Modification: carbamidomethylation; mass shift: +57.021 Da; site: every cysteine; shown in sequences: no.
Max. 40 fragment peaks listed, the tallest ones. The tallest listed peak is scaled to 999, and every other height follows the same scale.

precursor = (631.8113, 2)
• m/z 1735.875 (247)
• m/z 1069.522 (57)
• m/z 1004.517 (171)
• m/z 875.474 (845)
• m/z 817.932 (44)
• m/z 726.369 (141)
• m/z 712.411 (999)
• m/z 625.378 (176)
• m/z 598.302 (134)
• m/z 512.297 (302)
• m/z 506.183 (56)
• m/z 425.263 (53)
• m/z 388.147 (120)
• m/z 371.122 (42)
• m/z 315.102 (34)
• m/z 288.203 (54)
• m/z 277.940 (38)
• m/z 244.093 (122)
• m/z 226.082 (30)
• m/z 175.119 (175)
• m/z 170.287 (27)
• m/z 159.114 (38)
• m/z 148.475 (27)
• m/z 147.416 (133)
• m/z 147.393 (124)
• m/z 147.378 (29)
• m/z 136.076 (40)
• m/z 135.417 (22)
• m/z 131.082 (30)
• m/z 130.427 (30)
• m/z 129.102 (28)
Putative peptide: GSNEYSISHIR
Conf.: 0.99
PTMs: none
Calculated mass: 1261.6051 Da
Precursor error: +2.3 ppm
Bonds covered: 8 of 10
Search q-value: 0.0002
Precursor neutral mass: 1261.608 Da
Stretches of unproven order: G1-N3
Peaks accounted for:
mz,ion
136.076,immonium Y
175.119,y1
226.082,int NE-H2O
244.093,int NE
288.203,y2
371.122,b4-NH3
388.147,b4
425.263,y3
512.297,y4
625.378,y5
712.411,y6
875.474,y7
1004.517,y8

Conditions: The study covers Spodoptera frugiperda and Trichoplusia ni. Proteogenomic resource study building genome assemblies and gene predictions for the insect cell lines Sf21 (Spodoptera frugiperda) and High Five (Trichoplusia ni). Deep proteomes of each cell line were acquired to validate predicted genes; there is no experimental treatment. Sample details: strain: High Five; material: cells; extract: tryptic peptides, high pH reversed-phase prefractionated; method: MaxQuant Andromeda peak list, HCD FTMS. Peptides were produced with trypsin as the protease. The software merged each recognised isotope cluster into one peak at charge 1.